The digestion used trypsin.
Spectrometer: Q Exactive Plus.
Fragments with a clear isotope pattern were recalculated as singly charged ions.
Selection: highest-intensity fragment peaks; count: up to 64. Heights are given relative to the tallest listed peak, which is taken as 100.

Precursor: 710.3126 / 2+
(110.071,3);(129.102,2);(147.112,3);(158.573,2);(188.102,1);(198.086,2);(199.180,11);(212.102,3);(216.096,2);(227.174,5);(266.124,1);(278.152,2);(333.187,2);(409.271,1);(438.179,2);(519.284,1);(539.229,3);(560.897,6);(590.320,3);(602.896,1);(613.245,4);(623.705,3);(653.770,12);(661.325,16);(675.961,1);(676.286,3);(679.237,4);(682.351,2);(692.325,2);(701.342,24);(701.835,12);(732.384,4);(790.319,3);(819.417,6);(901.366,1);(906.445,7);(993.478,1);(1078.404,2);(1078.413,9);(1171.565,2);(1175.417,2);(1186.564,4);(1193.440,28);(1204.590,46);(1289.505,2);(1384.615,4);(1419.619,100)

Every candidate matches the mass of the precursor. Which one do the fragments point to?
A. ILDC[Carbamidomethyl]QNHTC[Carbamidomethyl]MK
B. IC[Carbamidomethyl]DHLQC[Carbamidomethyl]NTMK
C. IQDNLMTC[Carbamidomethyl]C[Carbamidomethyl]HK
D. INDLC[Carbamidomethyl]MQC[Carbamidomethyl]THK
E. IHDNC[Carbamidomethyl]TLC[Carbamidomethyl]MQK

A - ILDC[Carbamidomethyl]QNHTC[Carbamidomethyl]MK. b and y ions matched to peaks: 10 for A, 3 for B, 2 for C, 3 for D and 2 for E.

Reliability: near certain, 99%
Annotated peaks:
110.071 → Imm-H
129.102 → y1-H2O
147.112 → y1
199.180 → a2
227.174 → b2
278.152 → y2
438.179 → y3
539.229 → y4
653.770 → y10^2+
676.286 → y5
790.319 → y6
901.366 → y7-NH3
1078.413 → y8
1175.417 → y9-H2O
1193.440 → y9
1289.505 → y10-NH3